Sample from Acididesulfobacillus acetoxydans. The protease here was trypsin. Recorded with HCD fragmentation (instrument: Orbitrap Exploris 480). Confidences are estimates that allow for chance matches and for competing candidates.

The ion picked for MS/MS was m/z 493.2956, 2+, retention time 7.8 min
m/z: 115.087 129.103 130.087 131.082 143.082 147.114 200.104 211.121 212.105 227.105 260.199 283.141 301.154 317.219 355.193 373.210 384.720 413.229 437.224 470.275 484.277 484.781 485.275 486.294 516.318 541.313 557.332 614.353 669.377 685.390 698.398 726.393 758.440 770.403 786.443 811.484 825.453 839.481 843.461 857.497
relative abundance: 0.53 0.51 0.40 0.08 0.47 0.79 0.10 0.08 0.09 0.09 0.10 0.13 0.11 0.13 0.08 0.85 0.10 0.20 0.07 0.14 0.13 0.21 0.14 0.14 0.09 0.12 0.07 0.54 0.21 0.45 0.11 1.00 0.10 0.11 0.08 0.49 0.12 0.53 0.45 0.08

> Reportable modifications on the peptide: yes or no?
Modifications to report: none.

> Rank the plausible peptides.
* ARLEAQGLK 0.99

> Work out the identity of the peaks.
129.103 → y1-H2O
130.087 → y1-NH3
147.114 → y1
211.121 → b2-NH3
260.199 → y2
317.219 → y3
470.275 → b4
484.781 → precursor-NH3++
516.318 → y5
541.313 → b5
669.377 → b6
698.398 → a7
726.393 → b7
758.440 → y7
811.484 → a8
839.481 → b8